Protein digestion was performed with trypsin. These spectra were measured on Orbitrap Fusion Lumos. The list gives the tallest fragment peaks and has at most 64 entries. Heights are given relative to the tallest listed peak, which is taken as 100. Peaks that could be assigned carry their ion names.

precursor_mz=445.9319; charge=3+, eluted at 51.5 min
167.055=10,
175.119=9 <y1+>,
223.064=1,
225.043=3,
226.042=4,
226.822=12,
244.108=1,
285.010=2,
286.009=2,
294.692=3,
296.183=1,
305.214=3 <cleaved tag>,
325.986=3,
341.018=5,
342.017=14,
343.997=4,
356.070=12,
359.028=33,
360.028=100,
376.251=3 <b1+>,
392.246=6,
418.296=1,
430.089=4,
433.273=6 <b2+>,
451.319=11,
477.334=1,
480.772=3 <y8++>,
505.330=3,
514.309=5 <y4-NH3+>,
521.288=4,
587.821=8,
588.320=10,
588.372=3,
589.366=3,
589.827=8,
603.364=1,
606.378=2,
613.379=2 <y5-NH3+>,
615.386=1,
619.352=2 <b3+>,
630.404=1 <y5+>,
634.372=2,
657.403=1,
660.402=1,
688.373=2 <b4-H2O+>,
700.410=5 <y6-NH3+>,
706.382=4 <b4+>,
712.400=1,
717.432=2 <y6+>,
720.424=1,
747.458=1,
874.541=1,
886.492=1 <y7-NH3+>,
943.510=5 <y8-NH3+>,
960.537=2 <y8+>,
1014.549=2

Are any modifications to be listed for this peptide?
Yes; a TMTpro tag on the N-terminus.

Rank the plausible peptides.
(tmtpro)-AGWSVSIRR (0.99)

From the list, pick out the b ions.
b1, b2, b3 and b4.

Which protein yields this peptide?
Putative molybdopterin oxidoreductase (Bd1612, Q6MML5), residues 77 to 85.